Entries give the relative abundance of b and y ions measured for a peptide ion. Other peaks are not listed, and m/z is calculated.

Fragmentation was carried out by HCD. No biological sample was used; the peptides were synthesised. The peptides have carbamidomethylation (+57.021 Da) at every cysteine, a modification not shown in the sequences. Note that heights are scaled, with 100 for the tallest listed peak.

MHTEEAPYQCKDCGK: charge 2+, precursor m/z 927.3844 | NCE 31
204.134 = 4 (y2+); 269.107 = 100 (b2+); 364.165 = 20 (y3+); 370.154 = 23 (b3+); 479.192 = 10 (y4+); 499.197 = 5 (b4+); 607.287 = 10 (y5+); 628.240 = 14 (b5+); 699.277 = 21 (b6+); 767.317 = 15 (y6+)
793.335 = 6 (y13++); 861.864 = 6 (y14++); 895.376 = 6 (y7+); 1058.439 = 4 (y8+); 1155.492 = 45 (y9+); 1226.529 = 15 (y10+); 1484.615 = 6 (y12+); 1585.662 = 11 (y13+)

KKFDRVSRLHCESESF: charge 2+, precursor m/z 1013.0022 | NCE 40
166.086 = 11 (y1+); 253.118 = 26 (y2+); 257.197 = 18 (b2+); 404.266 = 14 (b3+); 519.293 = 23 (b4+); 634.373 = 35 (b10++); 675.394 = 16 (b5+); 753.860 = 100 (y12++); 778.909 = 41 (b12++); 811.373 = 22 (y13++)
886.947 = 41 (b14++); 895.325 = 22 (y7+); 930.463 = 22 (b15++)

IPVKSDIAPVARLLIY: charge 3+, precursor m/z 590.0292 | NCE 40
182.081 = 65 (y1+); 211.144 = 29 (b2+); 295.165 = 12 (y2+); 310.213 = 8 (b3+); 320.687 = 7 (b6++); 377.229 = 2 (b7++); 412.747 = 1 (b8++); 424.274 = 12 (y7++); 438.307 = 7 (b4+); 461.274 = 1 (b9++)
472.800 = 4 (y8++); 521.333 = 1 (y4+); 525.340 = 3 (b5+); 624.377 = 19 (b12++); 640.366 = 31 (b6+); 677.434 = 5 (y5+); 680.919 = 18 (b13++); 729.938 = 1 (y13++); 737.461 = 9 (b14++); 748.472 = 39 (y6+)
753.451 = 15 (b7+); 779.472 = 1 (y14++); 794.003 = 1 (b15++); 824.488 = 15 (b8+); 847.540 = 30 (y7+); 944.593 = 100 (y8+); 1015.630 = 7 (y9+); 1128.714 = 2 (y10+); 1243.741 = 2 (y11+); 1330.773 = 3 (y12+)
1360.831 = 1 (b13+); 1458.868 = 1 (y13+); 1473.915 = 1 (b14+)

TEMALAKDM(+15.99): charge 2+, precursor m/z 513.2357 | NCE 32
166.053 = 43 (y1+); 231.098 = 100 (b2+); 281.080 = 15 (y2+); 362.138 = 16 (b3+); 409.175 = 36 (y3+); 433.175 = 6 (b4+); 480.212 = 54 (y4+); 593.296 = 47 (y5+); 664.333 = 44 (y6+); 795.374 = 40 (y7+)

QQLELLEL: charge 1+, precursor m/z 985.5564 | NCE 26
257.124 = 35 (b2+); 261.145 = 5 (y2+); 370.208 = 37 (b3+); 374.229 = 6 (y3+); 487.313 = 6 (y4+); 499.251 = 69 (b4+); 612.335 = 100 (b5+); 616.355 = 7 (y5+); 725.419 = 81 (b6+); 729.439 = 10 (y6+)
854.462 = 66 (b7+)

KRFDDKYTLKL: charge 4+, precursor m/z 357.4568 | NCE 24
132.102 = 49 (y1+); 187.144 = 17 (y3++); 216.640 = 2 (b3++); 237.668 = 11 (y4++); 260.197 = 100 (y2+); 264.145 = 3 (b6+++); 274.153 = 12 (b4++); 285.203 = 2 (b2+); 318.500 = 4 (b7+++); 319.200 = 21 (y5++)
331.666 = 23 (b5++); 352.182 = 3 (b8+++); 373.281 = 60 (y3+); 381.541 = 9 (y9+++); 383.247 = 11 (y6++); 389.877 = 8 (b9+++); 395.714 = 37 (b6++); 432.575 = 20 (b10+++); 433.575 = 90 (y10+++); 440.761 = 26 (y7++)
474.329 = 68 (y4+); 477.246 = 7 (b7++); 498.274 = 10 (y8++); 527.769 = 8 (b8++); 547.299 = 14 (b4+); 571.808 = 9 (y9++); 584.311 = 18 (b9++); 637.392 = 14 (y5+); 662.326 = 21 (b5+); 790.421 = 2 (b6+)

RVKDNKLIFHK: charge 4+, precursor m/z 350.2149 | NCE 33
147.113 = 100 (y1+); 250.153 = 21 (b4++); 256.177 = 63 (b2+); 284.172 = 85 (y2+); 371.222 = 42 (b6++); 384.272 = 31 (b3+); 427.764 = 34 (b7++); 431.240 = 58 (y3+); 499.299 = 44 (b4+); 544.324 = 15 (y4+)
613.342 = 37 (b5+); 741.437 = 22 (b6+)

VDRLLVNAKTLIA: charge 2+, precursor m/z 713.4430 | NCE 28
203.139 = 12 (y2+); 215.103 = 2 (b2+); 316.223 = 3 (y3+); 371.204 = 5 (b3+); 405.745 = 1 (b7++); 417.271 = 4 (y4+); 441.264 = 3 (b8++); 484.288 = 6 (b4+); 505.311 = 15 (b9++); 545.366 = 5 (y5+)
555.835 = 62 (b10++); 597.372 = 24 (b5+); 606.395 = 9 (y11++); 612.377 = 100 (b11++); 616.403 = 3 (y6+); 668.919 = 84 (b12++); 696.440 = 43 (b6+); 730.446 = 4 (y7+); 810.483 = 19 (b7+); 829.514 = 2 (y8+)
881.520 = 46 (b8+); 1009.615 = 34 (b9+); 1110.663 = 7 (b10+); 1223.747 = 4 (b11+)

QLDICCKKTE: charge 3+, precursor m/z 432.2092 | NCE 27
148.060 = 39 (y1+); 249.108 = 9 (y2+); 333.168 = 6 (y5++); 377.203 = 5 (y3+); 413.183 = 47 (y6++); 469.725 = 39 (y7++); 527.239 = 100 (y8++); 574.284 = 9 (b9++); 583.781 = 15 (y9++); 665.329 = 8 (y5+)
825.359 = 11 (y6+)

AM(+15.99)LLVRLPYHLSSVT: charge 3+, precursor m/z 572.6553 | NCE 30
110.071 = 22 (imm. H); 120.066 = 100 (y1+); 219.080 = 44 (b2+); 219.134 = 7 (y2+); 332.164 = 18 (b3+); 350.712 = 6 (b6++); 393.198 = 3 (y4+); 445.248 = 3 (b4+); 506.282 = 3 (y5+); 537.312 = 3 (b9++)
544.316 = 2 (b5+); 586.825 = 2 (y10++); 605.842 = 52 (b10++); 636.359 = 5 (y11++); 643.341 = 4 (y6+); 662.384 = 43 (b11++); 692.901 = 14 (y12++); 700.417 = 9 (b6+); 705.900 = 32 (b12++); 749.416 = 50 (b13++)
749.443 = 50 (y13++); 798.950 = 15 (b14++); 813.502 = 9 (b7+); 822.961 = 4 (y14++); 903.457 = 3 (y8+); 1073.618 = 12 (b9+); 1210.677 = 3 (b10+)

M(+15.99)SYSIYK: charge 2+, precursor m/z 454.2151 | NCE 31
147.113 = 54 (y1+); 235.075 = 18 (b2+); 310.176 = 100 (y2+); 337.181 = 1 (y5++); 398.138 = 11 (b3+); 423.260 = 17 (y3+); 485.170 = 3 (b4+); 510.292 = 63 (y4+); 673.356 = 30 (y5+); 760.388 = 28 (y6+)

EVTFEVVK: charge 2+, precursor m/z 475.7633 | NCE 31
147.113 = 48 (y1+); 229.118 = 20 (b2+); 246.181 = 39 (y2+); 311.184 = 6 (y5++); 345.250 = 23 (y3+); 361.708 = 23 (y6++); 474.292 = 65 (y4+); 477.234 = 20 (b4+); 621.361 = 60 (y5+); 722.408 = 100 (y6+)
821.477 = 4 (y7+)